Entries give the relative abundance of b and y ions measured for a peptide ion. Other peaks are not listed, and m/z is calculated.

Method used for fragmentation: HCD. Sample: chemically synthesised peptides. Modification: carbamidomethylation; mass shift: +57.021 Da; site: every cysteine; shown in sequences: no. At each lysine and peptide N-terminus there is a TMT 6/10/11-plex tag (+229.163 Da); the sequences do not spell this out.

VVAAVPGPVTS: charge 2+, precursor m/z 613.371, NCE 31
207.098(8%) = y2
329.239(4%) = b1
403.219(7%) = y4
428.307(5%) = b2
460.240(2%) = y5
499.344(8%) = b3
557.293(43%) = y6
570.381(54%) = b4
669.450(100%) = b5
823.524(15%) = b7
1019.645(2%) = b9

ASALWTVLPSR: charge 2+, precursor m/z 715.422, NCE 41
175.119(52%) = y1
262.151(3%) = y2
301.207(38%) = b1
359.204(46%) = y3
388.239(41%) = b2
459.276(69%) = b3
472.288(22%) = y4
571.356(16%) = y5
572.361(100%) = b4
672.404(19%) = y6
758.440(47%) = b5
858.483(23%) = y7
859.488(60%) = b6
958.556(16%) = b7
971.567(11%) = y8
1042.604(10%) = y9
1071.640(7%) = b8
1129.636(21%) = y10

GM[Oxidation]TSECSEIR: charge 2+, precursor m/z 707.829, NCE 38
175.119(52%) = y1
287.192(13%) = b1
288.203(100%) = y2
434.227(4%) = b2
504.278(5%) = y4
535.275(4%) = b3
622.307(3%) = b4
664.308(22%) = y5
751.349(8%) = b5
793.351(5%) = y6
880.383(53%) = y7
981.431(14%) = y8
998.412(4%) = b7
1127.455(14%) = b8
1128.466(6%) = y9

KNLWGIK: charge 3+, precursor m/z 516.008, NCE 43
294.218(22%) = b1++
351.239(83%) = b2++
376.276(95%) = y1
407.781(54%) = b3++
489.360(18%) = y2
500.821(26%) = b4++
529.332(49%) = b5++
546.381(100%) = y3
585.874(11%) = b6++
587.428(10%) = b1
701.471(21%) = b2
732.461(47%) = y4
814.555(12%) = b3
845.545(15%) = y5
959.588(14%) = y6
1000.634(4%) = b4
1057.656(10%) = b5

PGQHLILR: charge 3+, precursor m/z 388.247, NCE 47
175.119(100%) = y1
288.203(24%) = y2
327.223(3%) = b1
384.244(74%) = b2
512.303(38%) = b3
514.371(18%) = y4

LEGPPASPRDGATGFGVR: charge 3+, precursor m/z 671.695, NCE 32
175.119(69%) = y1
343.254(31%) = b1
472.297(54%) = b2
529.318(62%) = b3
535.299(8%) = y5
566.797(23%) = y11++
567.827(15%) = b9++
625.341(38%) = b10++
626.371(8%) = b4
636.346(8%) = y6
739.894(8%) = b13++
742.884(23%) = y15++
764.405(46%) = y8
768.404(38%) = b14++
771.395(100%) = y16++
794.461(23%) = b6
835.916(62%) = y17++
841.939(23%) = b15++
870.449(85%) = b16++
879.432(31%) = y9
881.493(31%) = b7
919.984(54%) = b17++

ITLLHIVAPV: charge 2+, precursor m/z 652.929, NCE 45
215.139(54%) = y2
286.176(3%) = y3
343.254(13%) = b1
404.268(25%) = b5++
444.302(24%) = b2
460.810(1%) = b6++
557.386(70%) = b3
670.470(100%) = b4
807.529(8%) = b5

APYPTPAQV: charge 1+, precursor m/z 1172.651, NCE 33
246.145(13%) = y2
301.207(71%) = b1
317.182(3%) = y3
398.260(20%) = b2
414.235(84%) = y4
515.282(6%) = y5
561.323(100%) = b3
612.335(56%) = y6
658.376(3%) = b4
759.424(60%) = b5
775.398(12%) = y7
856.477(1%) = b6
872.451(38%) = y8
927.514(10%) = b7
1055.572(11%) = b8

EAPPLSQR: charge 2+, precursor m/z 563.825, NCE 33
175.119(70%) = y1
303.178(6%) = y2
359.213(73%) = b1
390.210(7%) = y3
430.250(100%) = b2
527.303(17%) = b3
600.346(9%) = y5
697.399(64%) = y6
737.440(38%) = b5
768.436(49%) = y7
824.472(21%) = b6
952.530(19%) = b7

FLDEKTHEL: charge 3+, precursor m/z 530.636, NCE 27
261.145(9%) = y2
398.203(15%) = y3
428.758(6%) = y5++
493.279(100%) = y6++
499.251(9%) = y4
546.329(44%) = b5++
596.853(85%) = b6++
605.350(26%) = b3
665.382(53%) = b7++
734.392(3%) = b4